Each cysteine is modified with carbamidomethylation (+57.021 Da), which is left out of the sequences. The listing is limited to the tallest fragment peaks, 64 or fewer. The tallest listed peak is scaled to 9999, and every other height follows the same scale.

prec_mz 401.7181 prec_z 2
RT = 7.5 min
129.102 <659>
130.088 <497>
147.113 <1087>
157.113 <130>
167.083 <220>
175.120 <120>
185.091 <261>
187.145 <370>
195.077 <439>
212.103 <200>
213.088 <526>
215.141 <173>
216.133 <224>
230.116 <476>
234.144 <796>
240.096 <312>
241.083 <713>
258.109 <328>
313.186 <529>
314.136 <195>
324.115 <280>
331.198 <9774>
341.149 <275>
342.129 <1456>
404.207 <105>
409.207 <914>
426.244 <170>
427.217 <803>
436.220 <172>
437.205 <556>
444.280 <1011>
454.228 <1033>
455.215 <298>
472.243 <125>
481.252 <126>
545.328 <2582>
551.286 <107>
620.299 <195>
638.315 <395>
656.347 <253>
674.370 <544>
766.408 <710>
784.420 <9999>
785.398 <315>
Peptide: QETLPSK (prob. 99%)
Modified residues: none
Theoretical neutral mass: 801.4232 Da
Matched intensity: 60%
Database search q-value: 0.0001
From protein: Osteopontin (SPP1, P10451)
Residues: 71-77
Taxon: Homo sapiens
Fragment ions: y1-18 (129.102) | y1-17 (130.088) | y1 (147.113) | int PS-18 (167.083) | int PS (185.091) | int TL-28 (187.145) | int TL (215.141) | y2-18 (216.133) | a2 (230.116) | y2 (234.144) | b2-18 (240.096) | b2-17 (241.083) | b2 (258.109) | y3-18 (313.186) | y3 (331.198) | b3-18 (341.149) | b3-17 (342.129) | y4 (444.280) | b4-18 (454.228) | b4-17 (455.215) | b4 (472.243) | y5 (545.328) | b5-18 (551.286) | b6-18 (638.315) | y6 (674.370)

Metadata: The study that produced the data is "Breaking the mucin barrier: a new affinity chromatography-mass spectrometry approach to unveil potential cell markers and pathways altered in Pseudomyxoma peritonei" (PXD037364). Species listed for the study: Homo sapiens and Trypanosoma cruzi cruzi. Proteolytic enzyme: trypsin. Spectrometer: TripleTOF 6600.